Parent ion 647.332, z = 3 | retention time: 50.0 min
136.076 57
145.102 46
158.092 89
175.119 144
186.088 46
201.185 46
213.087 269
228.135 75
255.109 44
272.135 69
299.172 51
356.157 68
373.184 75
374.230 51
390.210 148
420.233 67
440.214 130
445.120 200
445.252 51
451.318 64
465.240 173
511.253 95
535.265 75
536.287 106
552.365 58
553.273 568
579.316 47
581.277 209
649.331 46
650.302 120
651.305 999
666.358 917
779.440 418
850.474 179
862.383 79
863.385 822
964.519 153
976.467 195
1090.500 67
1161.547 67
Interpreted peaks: b3 = 651.305 | y5 = 666.358 | b5 = 863.385 | y4 = 553.273 | y6 = 779.440 | internal DP = 213.087 | b6 = 976.467 | y7 = 850.474 | b1 = 465.240 | y8 = 964.519 | y3 = 390.210 | y1 = 175.119 | internal PDLN = 440.214 | b2 = 536.287 | internal PDLNA = 511.253 | y1-NH3 = 158.092 | y4-H2O = 535.265 | y3-NH3 = 373.184 | internal LN = 228.135 | y2-NH3 = 272.135 | b8 = 1161.547 | b7 = 1090.500 | immonium Y = 136.076 | internal LNA = 299.172 | y5-NH3 = 649.331 | internal NA = 186.088
Call: (+304.21)-C(+57.02)ADPDLNAILYTNR
Assignment confidence: 0.99
Alternatives: -
Mods: an iTRAQ 8-plex tag on the N-terminus and carbamidomethylation on C1; Calculated monoisotopic mass: 1938.9776 Da; Intensity explained: 84%; Bond coverage: 11 of 13; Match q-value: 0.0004; Precursor neutral mass: 1938.974 Da

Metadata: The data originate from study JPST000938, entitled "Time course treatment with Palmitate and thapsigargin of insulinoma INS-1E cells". Sample origin: Rattus rattus. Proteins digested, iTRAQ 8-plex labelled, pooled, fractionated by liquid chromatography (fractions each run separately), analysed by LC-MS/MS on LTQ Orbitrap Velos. Sample conditions: material: INS-1E insulinoma cells; strain: INS-1E. Protease for the digest: trypsin. The peptide ions were fragmented by HCD; the mass spectrometer was LTQ Orbitrap Velos.